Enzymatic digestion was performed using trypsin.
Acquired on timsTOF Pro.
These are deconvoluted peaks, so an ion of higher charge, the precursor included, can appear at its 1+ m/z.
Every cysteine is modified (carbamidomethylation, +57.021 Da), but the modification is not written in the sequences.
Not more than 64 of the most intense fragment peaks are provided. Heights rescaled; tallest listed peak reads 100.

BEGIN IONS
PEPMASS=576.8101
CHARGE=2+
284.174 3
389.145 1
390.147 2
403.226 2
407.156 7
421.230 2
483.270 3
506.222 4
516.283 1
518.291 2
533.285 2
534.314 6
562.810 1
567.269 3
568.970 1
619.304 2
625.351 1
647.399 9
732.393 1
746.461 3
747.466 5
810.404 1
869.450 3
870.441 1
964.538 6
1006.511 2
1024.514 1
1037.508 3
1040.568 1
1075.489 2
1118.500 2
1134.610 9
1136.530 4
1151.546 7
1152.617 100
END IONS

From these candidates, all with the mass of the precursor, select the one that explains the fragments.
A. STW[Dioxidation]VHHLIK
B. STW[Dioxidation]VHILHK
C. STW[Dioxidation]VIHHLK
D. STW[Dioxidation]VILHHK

D: STW[Dioxidation]VILHHK. Compare the matched b and y ions: 7 for A, 9 for B, 9 for C and 12 for D.

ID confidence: 0.90
Assignments:
284.174: y2
389.145: b3-H2O
407.156: b3
421.230: y3
506.222: b4
534.314: y4
619.304: b5
647.399: y5
732.393: b6
746.461: y6
869.450: b7
964.538: y7
1006.511: b8
1152.617: precursor